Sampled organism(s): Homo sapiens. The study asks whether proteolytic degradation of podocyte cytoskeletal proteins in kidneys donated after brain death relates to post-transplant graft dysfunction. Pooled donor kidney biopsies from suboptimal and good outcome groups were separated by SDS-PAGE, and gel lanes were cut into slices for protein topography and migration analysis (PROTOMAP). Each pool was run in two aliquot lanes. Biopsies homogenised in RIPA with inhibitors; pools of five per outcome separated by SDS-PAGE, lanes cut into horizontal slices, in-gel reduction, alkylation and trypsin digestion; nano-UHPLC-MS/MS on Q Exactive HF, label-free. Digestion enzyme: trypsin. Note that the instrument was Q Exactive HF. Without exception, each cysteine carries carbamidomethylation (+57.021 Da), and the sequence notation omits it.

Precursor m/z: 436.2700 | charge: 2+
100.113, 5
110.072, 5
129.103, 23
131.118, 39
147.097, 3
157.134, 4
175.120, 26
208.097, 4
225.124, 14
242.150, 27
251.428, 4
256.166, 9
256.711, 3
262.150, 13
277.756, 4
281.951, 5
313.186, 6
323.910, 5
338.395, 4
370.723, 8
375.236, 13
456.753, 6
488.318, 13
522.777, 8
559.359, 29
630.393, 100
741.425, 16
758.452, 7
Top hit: LQAALISR (prob. 0.99)
Elemental formula: C38H70N12O11; Precursor error: -3.7 ppm; Explained intensity: 69%; Cleavages seen: 7 of 7; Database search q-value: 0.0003
Annotated peaks: 175.120 -> y1, 262.150 -> y2, 375.236 -> y3, 488.318 -> y4, 559.359 -> y5, 630.393 -> y6, 758.452 -> y7, 242.150 -> b2, 313.186 -> b3, 741.425 -> y7-NH3, 370.723 -> y7-H2O++, 225.124 -> b2-NH3, 256.166 -> int. AAL